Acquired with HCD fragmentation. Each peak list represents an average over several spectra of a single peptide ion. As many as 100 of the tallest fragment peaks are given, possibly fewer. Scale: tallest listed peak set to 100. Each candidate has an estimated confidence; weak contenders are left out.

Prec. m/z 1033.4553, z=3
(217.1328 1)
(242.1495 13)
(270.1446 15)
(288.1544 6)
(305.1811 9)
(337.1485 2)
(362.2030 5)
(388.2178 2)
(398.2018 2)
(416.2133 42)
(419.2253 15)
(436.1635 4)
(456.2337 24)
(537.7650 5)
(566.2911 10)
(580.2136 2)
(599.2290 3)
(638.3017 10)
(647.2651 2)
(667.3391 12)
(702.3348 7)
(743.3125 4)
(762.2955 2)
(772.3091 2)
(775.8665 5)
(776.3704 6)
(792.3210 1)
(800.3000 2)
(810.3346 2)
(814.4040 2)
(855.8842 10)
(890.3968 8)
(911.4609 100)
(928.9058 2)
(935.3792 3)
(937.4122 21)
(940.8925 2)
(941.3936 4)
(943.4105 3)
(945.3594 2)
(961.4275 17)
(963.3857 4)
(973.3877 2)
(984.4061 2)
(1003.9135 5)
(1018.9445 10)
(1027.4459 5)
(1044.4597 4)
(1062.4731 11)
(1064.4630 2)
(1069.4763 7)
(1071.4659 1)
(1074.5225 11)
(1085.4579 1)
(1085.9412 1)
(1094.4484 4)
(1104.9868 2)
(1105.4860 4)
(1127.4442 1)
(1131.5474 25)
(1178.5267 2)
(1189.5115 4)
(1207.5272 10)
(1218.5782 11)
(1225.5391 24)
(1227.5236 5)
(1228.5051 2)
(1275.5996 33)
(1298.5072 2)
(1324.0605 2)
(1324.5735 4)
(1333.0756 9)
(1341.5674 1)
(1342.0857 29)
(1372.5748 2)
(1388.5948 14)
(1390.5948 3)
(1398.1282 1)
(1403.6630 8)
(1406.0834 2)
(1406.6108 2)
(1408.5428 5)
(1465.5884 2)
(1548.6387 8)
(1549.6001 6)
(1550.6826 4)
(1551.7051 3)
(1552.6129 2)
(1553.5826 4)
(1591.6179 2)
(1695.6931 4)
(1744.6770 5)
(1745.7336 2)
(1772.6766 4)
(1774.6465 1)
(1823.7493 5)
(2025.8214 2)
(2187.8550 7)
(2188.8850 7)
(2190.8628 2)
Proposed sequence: SSLQPDDFATYYC[Carbamidomethyl]FQGSGYPFTFGGGTK
Estimated confidence: 99%
PTMs: carbamidomethylation on C13
Monoisotopic mass: 3097.3440 Da
Share of listed intensity explained: 83%
Order taken from the database: S1-L3, P5-D7, G26-K28
Marked peaks:
  242.1495 internal LQ
  270.1446 b_3-H2O
  288.1544 b_3
  305.1811 y_3
  362.2030 y_4
  388.2178 a_4
  398.2018 b_4-H2O
  416.2133 b_4
  419.2253 y_5
  436.1635 internal C[Carbamidomethyl]FQ
  456.2337 y_9²⁺
  537.7650 y_10²⁺
  566.2911 y_6
  599.2290 internal YC[Carbamidomethyl]FQ
  638.3017 y_13²⁺
  647.2651 internal PDDFAT
  667.3391 y_7
  702.3348 y_14²⁺
  743.3125 b_7
  775.8665 y_15²⁺
  776.3704 y_15²⁺ iso1
  814.4040 y_8
  855.8842 y_16²⁺
  890.3968 b_8
  911.4609 y_9
  928.9058 y_17-NH3²⁺
  937.4122 y_17²⁺
  943.4105 b_9-H2O
  961.4275 b_9
  1018.9445 y_18²⁺
  1027.4459 parent-H2O³⁺
  1044.4597 b_10-H2O
  1062.4731 b_10
  1069.4763 y_19²⁺
  1074.5225 y_10
  1104.9868 y_20²⁺
  1105.4860 y_20²⁺ iso1
  1131.5474 y_11
  1178.5267 y_21²⁺
  1207.5272 b_11-H2O
  1218.5782 y_12
  1225.5391 b_11
  1227.5236 y_22-NH3²⁺
  1275.5996 y_13
  1333.0756 y_24-H2O²⁺
  1342.0857 y_24²⁺
  1388.5948 b_12
  1403.6630 y_14
  1406.0834 y_25²⁺
  1548.6387 b_13
  1695.6931 b_14
  1823.7493 b_15